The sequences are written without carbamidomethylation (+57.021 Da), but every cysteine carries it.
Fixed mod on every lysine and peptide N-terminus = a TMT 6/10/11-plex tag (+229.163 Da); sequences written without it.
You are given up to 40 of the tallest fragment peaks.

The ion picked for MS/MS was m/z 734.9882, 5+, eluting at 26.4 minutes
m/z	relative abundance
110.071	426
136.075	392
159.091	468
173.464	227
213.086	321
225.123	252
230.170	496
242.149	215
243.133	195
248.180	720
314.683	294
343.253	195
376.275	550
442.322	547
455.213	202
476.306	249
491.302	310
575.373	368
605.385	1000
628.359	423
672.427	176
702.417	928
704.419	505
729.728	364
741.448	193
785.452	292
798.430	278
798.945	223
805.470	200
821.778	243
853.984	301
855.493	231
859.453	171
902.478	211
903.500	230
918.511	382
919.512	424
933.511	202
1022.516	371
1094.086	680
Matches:
#1 FVVETCGWTVDDAGVVHVPKNPDNEAK | strong, 90%
PTMs: only the fixed ones
Chemical formula: C155[13C]12H259N38[15N]3O49S
Calculated mass: 3669.9070 Da
Mass error: -0.6 ppm
Explained intensity: 32%
Bonds covered: 10 of 26
Taxon: Chaetomium thermophilum
Measured neutral mass: 3669.905 Da
Order taken from the database: F1-V2, C6-G7, T9-V16, V18-N21, P22-A26
Ion assignments: 110.071 is H immonium, 159.091 is W immonium, 230.170 is whole tag, 376.275 is y1, 476.306 is b2, 575.373 is b3, 704.419 is b4, 785.452 is y10^2+, 805.470 is b5, 821.778 is y19^3+, 853.984 is y11^2+, 902.478 is y6, 1022.516 is b7

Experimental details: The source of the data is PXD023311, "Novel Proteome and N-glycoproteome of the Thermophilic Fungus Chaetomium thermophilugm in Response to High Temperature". The sample was taken from Thermochaetoides thermophila. Conditions of this sample: strain: CGMCC 3.17990; material: mycelium; medium: CCM medium; time: 3 days growth; temperature: 30, 50 and 55 °C mixed in one TMT set; fraction: 18. Proteolysis: trypsin. Setup: Q Exactive Plus, HCD.